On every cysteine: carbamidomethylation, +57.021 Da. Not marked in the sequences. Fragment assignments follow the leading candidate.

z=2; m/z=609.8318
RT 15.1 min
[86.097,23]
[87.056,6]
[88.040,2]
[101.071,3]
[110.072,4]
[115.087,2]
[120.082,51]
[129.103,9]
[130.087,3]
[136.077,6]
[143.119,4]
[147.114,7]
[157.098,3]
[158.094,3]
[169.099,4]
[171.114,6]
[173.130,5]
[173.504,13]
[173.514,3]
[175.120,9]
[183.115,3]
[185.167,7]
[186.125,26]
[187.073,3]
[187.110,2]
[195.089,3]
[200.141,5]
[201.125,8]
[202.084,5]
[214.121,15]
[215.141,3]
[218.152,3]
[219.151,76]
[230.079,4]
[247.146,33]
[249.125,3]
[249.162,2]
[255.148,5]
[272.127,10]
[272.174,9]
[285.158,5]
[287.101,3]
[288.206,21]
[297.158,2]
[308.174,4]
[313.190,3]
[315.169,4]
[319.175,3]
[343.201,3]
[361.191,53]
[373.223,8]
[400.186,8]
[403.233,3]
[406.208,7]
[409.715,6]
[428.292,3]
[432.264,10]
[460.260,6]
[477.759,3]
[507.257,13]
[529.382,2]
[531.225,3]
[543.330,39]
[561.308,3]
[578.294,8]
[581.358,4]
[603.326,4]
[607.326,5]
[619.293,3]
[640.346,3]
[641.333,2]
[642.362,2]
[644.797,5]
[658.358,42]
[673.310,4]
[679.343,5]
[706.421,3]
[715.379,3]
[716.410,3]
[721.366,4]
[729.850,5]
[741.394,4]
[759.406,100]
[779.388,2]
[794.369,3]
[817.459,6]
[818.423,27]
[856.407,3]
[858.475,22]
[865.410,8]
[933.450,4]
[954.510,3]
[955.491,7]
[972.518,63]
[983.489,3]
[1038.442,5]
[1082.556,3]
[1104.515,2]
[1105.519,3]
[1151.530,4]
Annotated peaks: Imm-L/I = 86.097 | Imm-N = 87.056 | Imm-F = 120.082 | GI-28 internal = 143.119 | y1-17 = 158.094 | GI internal = 171.114 | VT-28 internal = 173.130 | y1 = 175.120 | VT-18 internal = 183.115 | VN-28 internal = 186.125 | VT internal = 201.125 | VN internal = 214.121 | IT internal = 215.141 | a2 = 219.151 | b2 = 247.146 | y2-17 = 255.148 | y2 = 272.174 | NVT-18 internal = 297.158 | VNV internal = 313.190 | NVT internal = 315.169 | b3 = 361.191 | y3 = 373.223 | a4 = 432.264 | b4 = 460.260 | y9-18^2 = 477.759 | y5 = 543.330 | b5 = 561.308 | y6-18 = 640.346 | y6-17 = 641.333 | y6 = 658.358 | y7-18 = 741.394 | y7 = 759.406 | y8 = 858.475 | y9-18 = 954.510 | y9-17 = 955.491 | y9 = 972.518
Leading candidate: FVNVTN[Deamidated]GITPR (almost certain, 99%)
Precursor mass error: +7.1 ppm; Backbone bonds with an ion: 8 of 10; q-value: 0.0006; Taxon: Saccharomyces cerevisiae; Residues the ladder does not order: F1-V2, G7-I8

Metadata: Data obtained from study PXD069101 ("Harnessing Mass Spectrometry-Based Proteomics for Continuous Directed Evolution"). In terms of species, the sample is from Saccharomyces cerevisiae. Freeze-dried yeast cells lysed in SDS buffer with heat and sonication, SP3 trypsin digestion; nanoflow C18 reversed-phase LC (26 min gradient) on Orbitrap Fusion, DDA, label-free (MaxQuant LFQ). Digestion of the proteins employed trypsin. Spectra were acquired by HCD fragmentation.